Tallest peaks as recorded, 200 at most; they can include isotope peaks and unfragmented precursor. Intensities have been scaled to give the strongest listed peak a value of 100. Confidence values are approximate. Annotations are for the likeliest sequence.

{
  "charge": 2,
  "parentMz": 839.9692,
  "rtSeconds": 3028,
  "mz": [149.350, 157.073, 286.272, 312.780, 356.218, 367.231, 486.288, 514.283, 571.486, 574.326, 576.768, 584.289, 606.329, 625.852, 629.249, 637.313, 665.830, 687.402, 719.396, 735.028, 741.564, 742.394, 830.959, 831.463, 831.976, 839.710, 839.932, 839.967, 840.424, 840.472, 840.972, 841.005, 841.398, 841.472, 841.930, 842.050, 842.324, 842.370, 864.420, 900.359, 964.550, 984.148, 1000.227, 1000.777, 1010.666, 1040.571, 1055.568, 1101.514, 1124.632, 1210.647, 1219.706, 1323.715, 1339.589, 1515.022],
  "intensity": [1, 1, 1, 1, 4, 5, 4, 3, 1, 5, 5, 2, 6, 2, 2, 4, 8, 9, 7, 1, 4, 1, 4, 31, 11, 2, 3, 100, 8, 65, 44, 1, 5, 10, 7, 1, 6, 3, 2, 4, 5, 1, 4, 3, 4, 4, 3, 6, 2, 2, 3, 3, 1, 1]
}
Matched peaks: 356.22 b3, 574.33 y6, 687.40 y7, 742.39 b7, 830.96 p-H2O^2, 831.46 p-NH3^2, 839.97 p^2, 840.47 p^2 M+1, 840.97 p^2 M+2, 841.47 p^2 M+3, 1210.65 y12, 1323.72 y13
Likeliest peptide: EILLSADHIIIATGGR [uncertain, 50%]
Measured neutral mass: 1677.924 Da

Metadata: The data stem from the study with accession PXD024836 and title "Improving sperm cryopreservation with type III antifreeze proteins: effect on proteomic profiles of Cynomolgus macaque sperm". The sample: organism: Macaca fascicularis; material: sperm. Digestion enzyme: trypsin. Analysis was carried out on timsTOF Pro.